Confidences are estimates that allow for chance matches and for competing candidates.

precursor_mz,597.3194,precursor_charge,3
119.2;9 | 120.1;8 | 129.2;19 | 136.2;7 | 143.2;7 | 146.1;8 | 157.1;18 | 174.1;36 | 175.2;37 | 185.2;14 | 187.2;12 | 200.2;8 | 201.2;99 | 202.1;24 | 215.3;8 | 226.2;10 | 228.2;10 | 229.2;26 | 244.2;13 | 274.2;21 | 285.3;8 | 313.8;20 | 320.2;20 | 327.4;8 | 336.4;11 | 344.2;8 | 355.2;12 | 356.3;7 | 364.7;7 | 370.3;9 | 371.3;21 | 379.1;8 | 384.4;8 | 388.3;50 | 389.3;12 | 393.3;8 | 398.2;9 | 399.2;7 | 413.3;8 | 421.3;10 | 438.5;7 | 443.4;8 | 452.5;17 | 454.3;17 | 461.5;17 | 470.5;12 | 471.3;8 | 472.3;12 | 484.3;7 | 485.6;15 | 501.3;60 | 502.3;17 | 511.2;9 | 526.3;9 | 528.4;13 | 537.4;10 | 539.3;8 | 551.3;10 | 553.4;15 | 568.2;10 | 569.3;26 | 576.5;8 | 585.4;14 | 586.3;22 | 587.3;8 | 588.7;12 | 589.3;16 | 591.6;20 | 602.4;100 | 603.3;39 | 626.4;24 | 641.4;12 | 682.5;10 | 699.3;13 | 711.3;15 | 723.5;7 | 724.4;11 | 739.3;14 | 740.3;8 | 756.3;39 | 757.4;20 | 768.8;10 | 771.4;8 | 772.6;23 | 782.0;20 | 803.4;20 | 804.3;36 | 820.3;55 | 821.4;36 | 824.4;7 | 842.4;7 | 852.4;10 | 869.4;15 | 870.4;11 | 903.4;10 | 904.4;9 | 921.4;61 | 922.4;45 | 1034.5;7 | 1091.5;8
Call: DLDKNLGLTW(diox)TLNVR, fairly high, 90%
Backbone bonds with an ion: 13 of 14 | Protein: Putative major capsid protein (SPN3US_0075, G5DEG8)
Identified fragments:
* 175.2 = y1
* 274.2 = y2
* 388.3 = y3
* 501.3 = y4
* 602.4 = y5
* 820.3 = y6
* 921.4 = y7
* 461.5 = y7^2
* 1034.5 = y8
* 1091.5 = y9
* 724.4 = y12^2
* 229.2 = b2
* 344.2 = b3
* 472.3 = b4
* 586.3 = b5
* 699.3 = b6
* 756.3 = b7
* 869.4 = b8
* 157.1 = y1-H2O
* 371.3 = y3-NH3
* 484.3 = y4-NH3
* 568.2 = b5-H2O
* 201.2 = a2
* 591.6 = p-H2O^3
* 389.3 = y3 M+1
* 502.3 = y4 M+1
* 587.3 = b5 M+1
* 603.3 = y5 M+1
* 757.4 = b7 M+1
* 821.4 = y6 M+1
* 870.4 = b8 M+1
* 922.4 = y7 M+1

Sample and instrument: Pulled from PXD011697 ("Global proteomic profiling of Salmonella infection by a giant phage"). Origin (species): Salmonella phage SPN3US. Experimental condition: material: cells; medium: M9CA medium with glucose. Proteins were cut into peptides with trypsin. Recorded on Orbitrap Fusion Lumos. Fragments were measured at unit resolution, so match them within 0.5 m/z.